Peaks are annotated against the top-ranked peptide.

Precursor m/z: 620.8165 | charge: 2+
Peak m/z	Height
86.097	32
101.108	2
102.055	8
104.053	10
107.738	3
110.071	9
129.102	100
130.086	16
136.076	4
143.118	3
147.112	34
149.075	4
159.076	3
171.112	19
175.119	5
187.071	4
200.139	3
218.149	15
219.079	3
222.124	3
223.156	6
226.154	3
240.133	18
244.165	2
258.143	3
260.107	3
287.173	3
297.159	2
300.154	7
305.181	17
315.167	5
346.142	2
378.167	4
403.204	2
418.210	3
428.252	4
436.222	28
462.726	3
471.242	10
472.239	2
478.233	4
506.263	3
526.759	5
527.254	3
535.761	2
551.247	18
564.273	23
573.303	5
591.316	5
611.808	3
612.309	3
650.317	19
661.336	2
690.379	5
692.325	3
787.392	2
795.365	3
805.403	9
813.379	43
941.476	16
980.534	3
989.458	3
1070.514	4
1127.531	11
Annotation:
| m/z | ion |
|---|---|
| 147.11 | y1 +K |
| 218.15 | y2 +A |
| 305.18 | y3 +S |
| 436.22 | y4 +M |
| 551.25 | y5 +D |
| 650.32 | y6 +V |
| 813.38 | y7 +Y |
| 941.48 | y8 +K |
| 471.24 | y8²⁺ |
| 1070.51 | y9 +E |
| 535.76 | y9²⁺ |
| 1127.53 | y10 +G |
| 564.27 | y10²⁺ |
| 171.11 | b2 +IG |
| 300.15 | b3 +E |
| 428.25 | b4 +K |
| 591.32 | b5 +Y |
| 690.38 | b6 +V |
| 805.40 | b7 +D |
| 403.20 | b7²⁺ |
| 129.10 | y1-H2O |
| 130.09 | y1-NH3 |
| 200.14 | y2-H2O |
| 287.17 | y3-H2O |
| 418.21 | y4-H2O |
| 795.37 | y7-H2O |
| 462.73 | y8-NH3²⁺ |
| 526.76 | y9-H2O²⁺ |
| 527.25 | y9-NH3²⁺ |
| 573.30 | b5-H2O |
| 787.39 | b7-H2O |
| 143.12 | a2 |
| 611.81 | precursor-H2O²⁺ |
| 159.08 | int. SA |
| 187.07 | int. GE |
| 219.08 | int. MS |
| 240.13 | int. EK-H2O |
| 258.14 | int. EK |
| 315.17 | int. GEK |
| 346.14 | int. VDM |
| 378.17 | int. YVD |
| 86.10 | L/I immonium |
| 101.11 | K immonium |
| 102.06 | E immonium |
| 104.05 | M immonium |
| 136.08 | Y immonium |
| 612.31 | precursor-H2O²⁺ M+1 |
Likeliest peptide: IGEKYVDMSAK
Assignment confidence: 0.99
Close rivals: none in contention
Elemental formula: C54H89N13O18S
Monoisotopic mass: 1239.6169 Da
Precursor error: +1.2 ppm
Share of listed intensity explained: 90%
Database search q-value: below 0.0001
Measured neutral mass: 1239.618 Da
Residues the ladder does not order: none

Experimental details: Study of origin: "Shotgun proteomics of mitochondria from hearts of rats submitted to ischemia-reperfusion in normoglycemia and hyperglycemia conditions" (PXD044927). The sample was sourced from Rattus norvegicus. Conditions of this sample: material: cardiac mitochondria; treatment: ex vivo ischemia-reperfusion; medium: hyperglycemic Krebs-Henseleit buffer. Enzyme used for proteolysis: trypsin. Mass spectrometer: Q Exactive HF.